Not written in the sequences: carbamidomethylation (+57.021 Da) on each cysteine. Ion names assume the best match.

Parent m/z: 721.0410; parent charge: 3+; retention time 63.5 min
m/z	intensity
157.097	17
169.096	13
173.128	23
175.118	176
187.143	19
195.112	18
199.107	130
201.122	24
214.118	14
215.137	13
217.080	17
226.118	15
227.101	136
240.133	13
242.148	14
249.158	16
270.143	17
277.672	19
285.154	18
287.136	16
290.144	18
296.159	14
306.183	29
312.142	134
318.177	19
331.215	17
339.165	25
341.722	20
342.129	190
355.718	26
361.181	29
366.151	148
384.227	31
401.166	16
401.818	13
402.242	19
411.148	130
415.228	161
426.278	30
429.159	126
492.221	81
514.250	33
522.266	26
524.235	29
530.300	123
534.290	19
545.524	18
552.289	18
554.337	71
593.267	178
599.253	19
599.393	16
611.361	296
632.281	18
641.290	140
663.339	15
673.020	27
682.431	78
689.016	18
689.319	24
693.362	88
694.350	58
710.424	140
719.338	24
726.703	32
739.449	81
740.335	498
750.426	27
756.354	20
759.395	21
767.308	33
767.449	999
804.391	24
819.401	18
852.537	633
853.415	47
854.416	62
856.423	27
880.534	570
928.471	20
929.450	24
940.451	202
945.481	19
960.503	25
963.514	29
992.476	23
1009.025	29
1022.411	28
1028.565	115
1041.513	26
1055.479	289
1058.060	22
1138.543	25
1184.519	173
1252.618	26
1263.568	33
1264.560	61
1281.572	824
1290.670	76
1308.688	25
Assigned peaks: y1 +R (175.12) | y2 +D (290.14) | y3 +A (361.18) | y4 +M (492.22) | y5 +T (593.27) | y6 +F (740.34) | y7 +I (853.42) | y8 +S (940.45) | y9 +D (1055.48) | y10 +E (1184.52) | y11 +P (1281.57) | y11(2+) (641.29) | y15(2+) (804.39) | b4 (426.28) | b5 +Q (554.34) | b5(2+) (277.67) | b6 +G (611.36) | b6(2+) (306.18) | b7 +V (710.42) | b7(2+) (355.72) | b8 +G (767.45) | b8(2+) (384.23) | b9 +I (880.53) | b13 (1308.69) | y11-H2O (1263.57) | y11-H2O(2+) (632.28) | y12-NH3(2+) (689.32) | b8-NH3 (750.43) | b13-H2O (1290.67) | a7 (682.43) | a8 (739.45) | a9 (852.54) | internal GV (157.10) | internal SI-CO (173.13) | internal PE-CO (199.11) | internal SI (201.12) | internal GVG (214.12) | internal PE (227.10) | internal QGV (285.15) | internal PED (342.13) | internal PEDS (429.16)
Proposed sequence: RVVAQGVGIPEDSIFTMADR (confidence 0.99)
Chemical formula: C93H153N27O30S
Theoretical neutral mass: 2160.0997 Da
Error: +0.7 ppm
Explained intensity: 76%
Bonds covered: 16 of 19

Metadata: Sampled organism(s): Homo sapiens. Experimental condition: material: urine; method: MStern blot, Q Exactive, 75 min gradient, DDA. Dissociation method: HCD.